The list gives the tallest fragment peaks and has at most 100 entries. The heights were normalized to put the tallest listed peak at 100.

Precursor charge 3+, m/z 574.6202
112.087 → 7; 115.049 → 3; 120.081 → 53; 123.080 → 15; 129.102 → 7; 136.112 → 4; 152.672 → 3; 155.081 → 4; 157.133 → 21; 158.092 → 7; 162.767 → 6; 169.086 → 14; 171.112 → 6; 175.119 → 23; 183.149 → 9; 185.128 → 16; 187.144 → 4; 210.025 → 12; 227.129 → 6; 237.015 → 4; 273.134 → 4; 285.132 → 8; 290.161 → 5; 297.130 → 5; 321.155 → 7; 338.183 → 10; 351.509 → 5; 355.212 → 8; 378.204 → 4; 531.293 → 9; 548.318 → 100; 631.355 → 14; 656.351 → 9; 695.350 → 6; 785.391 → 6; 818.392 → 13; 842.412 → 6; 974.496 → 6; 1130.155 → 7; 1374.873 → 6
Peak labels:
112.087: immonium R-NH3
115.049: GG internal
120.081: immonium F
155.081: PG internal
158.092: y1-NH3
171.112: a2
175.119: y1
321.155: y2-NH3
338.183: y2
355.212: b3
531.293: y4-NH3
548.318: y4
631.355: y5-CH4SO
656.351: b6
695.350: y5
785.391: b7
842.412: b8
Likeliest peptide: PTRPGFEGGQM(+15.99)PLYR, 0.99
Modified residues: oxidation on M11; Elemental formula: C76H116N22O22S; Calculated mass: 1720.8355 Da; Matched intensity: 60%; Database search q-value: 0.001; Source protein: Large ribosomal subunit protein uL15 (rplO, P31160); Residues: 45-59; Observed mass: 1720.839 Da

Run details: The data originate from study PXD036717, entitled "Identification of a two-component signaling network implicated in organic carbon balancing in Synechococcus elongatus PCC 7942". Organism: Synechococcus elongatus PCC 7942 = FACHB-805. The protease here was trypsin. Recorded on Q Exactive. Charge deconvolution was applied to those fragments whose charge was readable.